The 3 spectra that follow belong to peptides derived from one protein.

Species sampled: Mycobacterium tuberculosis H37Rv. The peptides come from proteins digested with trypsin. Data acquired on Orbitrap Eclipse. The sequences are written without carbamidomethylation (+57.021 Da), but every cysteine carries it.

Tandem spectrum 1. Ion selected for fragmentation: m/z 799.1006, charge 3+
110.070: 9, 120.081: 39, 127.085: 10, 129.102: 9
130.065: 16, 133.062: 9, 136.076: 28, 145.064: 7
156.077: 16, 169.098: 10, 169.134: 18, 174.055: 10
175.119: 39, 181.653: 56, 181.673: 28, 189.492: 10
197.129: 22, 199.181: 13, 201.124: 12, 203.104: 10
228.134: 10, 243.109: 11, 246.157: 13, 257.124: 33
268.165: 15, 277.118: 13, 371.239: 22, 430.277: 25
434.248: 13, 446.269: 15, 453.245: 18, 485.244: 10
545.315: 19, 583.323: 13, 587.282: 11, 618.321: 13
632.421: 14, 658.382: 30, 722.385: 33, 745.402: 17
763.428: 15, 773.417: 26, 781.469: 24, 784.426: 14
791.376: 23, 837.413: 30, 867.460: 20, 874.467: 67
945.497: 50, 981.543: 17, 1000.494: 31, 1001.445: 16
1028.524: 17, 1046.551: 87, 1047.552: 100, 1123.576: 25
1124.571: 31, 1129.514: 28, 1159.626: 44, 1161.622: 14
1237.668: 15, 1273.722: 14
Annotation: y1 +R (175.119) | y4 +AAI (430.277) | y6 +ID (658.382) | y7 +D (773.417) | y8 +T (874.467) | y9 +A (945.497) | y10 +T (1046.551) | y11 +I (1159.626) | b3 +AGQ (257.124) | b5 +PV (453.245) | b11 (1123.576) | y10-H2O (1028.524) | y10 M+1 (1047.552) | b11 M+1 (1124.571)
Top hit: AGQPVSVQDLQIITATDIDAAIR (prob. 99%)

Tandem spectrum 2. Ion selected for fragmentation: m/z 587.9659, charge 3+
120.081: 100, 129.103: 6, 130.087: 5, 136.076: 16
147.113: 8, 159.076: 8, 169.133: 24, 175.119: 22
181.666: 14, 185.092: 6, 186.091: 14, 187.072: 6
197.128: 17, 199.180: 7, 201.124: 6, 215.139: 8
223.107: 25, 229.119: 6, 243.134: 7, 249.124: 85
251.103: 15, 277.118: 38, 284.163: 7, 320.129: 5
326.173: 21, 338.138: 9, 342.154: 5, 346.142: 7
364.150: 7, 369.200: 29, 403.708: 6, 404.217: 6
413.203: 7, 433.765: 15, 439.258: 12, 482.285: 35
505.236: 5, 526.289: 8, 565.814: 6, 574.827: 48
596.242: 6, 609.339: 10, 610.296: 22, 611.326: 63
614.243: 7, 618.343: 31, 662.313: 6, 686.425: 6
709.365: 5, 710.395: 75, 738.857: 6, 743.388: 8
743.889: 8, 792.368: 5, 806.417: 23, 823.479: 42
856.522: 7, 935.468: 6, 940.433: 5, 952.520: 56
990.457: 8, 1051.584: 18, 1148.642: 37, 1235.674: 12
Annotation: y1 +R (175.119) | y3 +GH (369.200) | y4 +I (482.285) | y5 +E (611.326) | y6 +V (710.395) | y7 +I (823.479) | y8 +E (952.520) | y9 +V (1051.584) | y10 +P (1148.642) | y10 2+ (574.827) | y11 +S (1235.674) | y11 2+ (618.343) | y13 2+ +SY (743.388) | b2 +FE (277.118) | b3 +S (364.150) | b5 +YS (614.243) | y10-H2O 2+ (565.814) | y11-H2O 2+ (609.339) | b3-H2O (346.142) | a2 (249.124) | int PV-CO (169.133) | int SP (185.092) | int PV (197.128) | int VE-CO (201.124) | int EI-CO (215.139) | int SY-CO (223.107) | int VE (229.119) | int EI (243.134) | int SY (251.103) | int SPV (284.163) | int PVE (326.173) | int SPVE (413.203) | int PVEI (439.258) | imm. F (120.081) | imm. Y (136.076) | y13 2+ M+1 (743.889)
Top hit: FESYSPVEIVEIGHR (prob. 99%)

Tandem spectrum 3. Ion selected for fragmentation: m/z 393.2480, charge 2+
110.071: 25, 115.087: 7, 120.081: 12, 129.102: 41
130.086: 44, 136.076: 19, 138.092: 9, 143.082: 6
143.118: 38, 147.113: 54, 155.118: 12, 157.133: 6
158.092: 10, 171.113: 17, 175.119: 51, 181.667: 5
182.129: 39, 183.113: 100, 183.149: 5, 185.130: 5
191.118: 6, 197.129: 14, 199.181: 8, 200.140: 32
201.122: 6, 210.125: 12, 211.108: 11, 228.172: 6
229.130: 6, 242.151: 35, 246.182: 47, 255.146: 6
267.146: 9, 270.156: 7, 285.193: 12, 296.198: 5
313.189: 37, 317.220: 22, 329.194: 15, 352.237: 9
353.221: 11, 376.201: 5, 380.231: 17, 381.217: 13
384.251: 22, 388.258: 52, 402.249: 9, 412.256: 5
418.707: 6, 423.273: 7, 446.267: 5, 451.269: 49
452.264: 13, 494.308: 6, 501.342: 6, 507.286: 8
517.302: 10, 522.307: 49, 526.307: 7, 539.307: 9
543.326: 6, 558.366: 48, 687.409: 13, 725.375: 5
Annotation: y1 +K (147.113) | y2 +V (246.182) | y3 +A (317.220) | y4 +A (388.258) | y5 +L (501.342) | y6 +G (558.366) | y1-H2O (129.102) | y1-NH3 (130.086) | y2-H2O (228.172) | b2-H2O (210.125) | b2-NH3 (211.108) | b3-H2O (267.146) | b4-H2O (380.231) | b4-NH3 (381.217) | b5-H2O (451.269) | b6-H2O (522.307) | a2 (200.140) | int GLA (242.151) | int GLAA (313.189)
Top hit: QVGLAAVK (prob. 99%)

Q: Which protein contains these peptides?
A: ESX-2 secretion system protein EccA2 (eccA2, P9WPH7).

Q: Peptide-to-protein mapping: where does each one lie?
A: QVGLAAVK (332-339), FESYSPVEIVEIGHR (503-517), AGQPVSVQDLQIITATDIDAAIR (583-605).

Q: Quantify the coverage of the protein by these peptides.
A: Coverage by residue: 46 of 619 (7%).